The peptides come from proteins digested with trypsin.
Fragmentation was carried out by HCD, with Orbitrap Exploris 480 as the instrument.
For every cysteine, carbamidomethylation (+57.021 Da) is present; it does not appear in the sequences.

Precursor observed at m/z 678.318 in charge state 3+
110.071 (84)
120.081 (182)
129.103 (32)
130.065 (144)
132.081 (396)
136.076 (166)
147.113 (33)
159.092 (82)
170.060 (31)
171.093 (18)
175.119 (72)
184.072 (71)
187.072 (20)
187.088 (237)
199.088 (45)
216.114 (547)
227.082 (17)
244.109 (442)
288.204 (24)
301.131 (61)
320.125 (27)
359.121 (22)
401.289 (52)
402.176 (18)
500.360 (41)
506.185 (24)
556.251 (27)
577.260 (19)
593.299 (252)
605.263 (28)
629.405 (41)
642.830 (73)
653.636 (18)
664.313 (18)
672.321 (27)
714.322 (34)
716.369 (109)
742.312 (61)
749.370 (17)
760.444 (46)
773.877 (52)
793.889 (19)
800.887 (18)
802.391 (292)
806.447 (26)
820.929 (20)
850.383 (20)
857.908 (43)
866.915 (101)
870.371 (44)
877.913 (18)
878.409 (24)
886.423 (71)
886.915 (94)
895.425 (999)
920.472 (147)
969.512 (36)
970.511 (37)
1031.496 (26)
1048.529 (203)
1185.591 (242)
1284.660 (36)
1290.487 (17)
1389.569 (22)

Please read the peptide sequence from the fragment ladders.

In neutral form, the 3+ precursor at m/z 678.318 has a mass of 2031.932 Da.

Reading from the C-terminal end, the y series starts at water plus a proton (19.018):
y1 175.119: +156.101 = R
y2 288.204: +113.085 = L/I
y3 401.289: +113.085 = L/I
y4 500.360: +99.071 = V
y5 629.405: +129.045 = E
y6 760.444: +131.039 = M
y7 920.472: +160.028 = C(+57.02)
y8 1048.529: +128.057 = Q
y9 1185.591: +137.062 = H
y10 1284.660: +99.069 = V
End of the y ladder to MH+: 748.28 = unidentified residues

b series (read from the N-terminus; start 1.007, a proton):
b2 244.109: +243.102 = possibly D + Q, or E + N, or G + W (order not shown)
b3 301.131: +57.022 = G

b 301.131 plus y 1284.660 differs from the neutral mass plus two protons by 448.16 = unidentified residues

These steps get as far as [243.102]G[448.16]VHQCMEVLLR, leaving the gaps open. Each L may be isoleucine.

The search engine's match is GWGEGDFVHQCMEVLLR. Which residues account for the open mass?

243.102 Da is GW, whose residues add up to 243.101.
448.16 Da is EGDF, whose residues add up to 448.159.
Calculated mass 2031.930 Da; observed 2031.932 Da.

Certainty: very high, 99%
Annotation: {"110.071": "H immonium", "120.081": "F immonium", "159.092": "W immonium", "175.119": "y(1)", "187.072": "int(GE)", "216.114": "a(2)", "244.109": "b(2)", "288.204": "y(2)", "301.131": "b(3)", "320.125": "int(GDF)", "359.121": "int(GEGD)", "401.289": "y(3)", "500.360": "y(4)", "593.299": "y(9)++", "629.405": "y(5)", "642.830": "y(10)++", "672.321": "p-H2O+++", "716.369": "y(11)++", "760.444": "y(6)", "773.877": "y(12)++", "793.889": "y(13)-NH3++", "802.391": "y(13)++", "857.908": "y(14)-H2O++", "866.915": "y(14)++", "886.423": "y(15)-H2O++", "886.915": "y(15)-NH3++", "895.425": "y(15)++", "920.472": "y(7)", "1031.496": "y(8)-NH3", "1048.529": "y(8)", "1185.591": "y(9)", "1284.660": "y(10)"}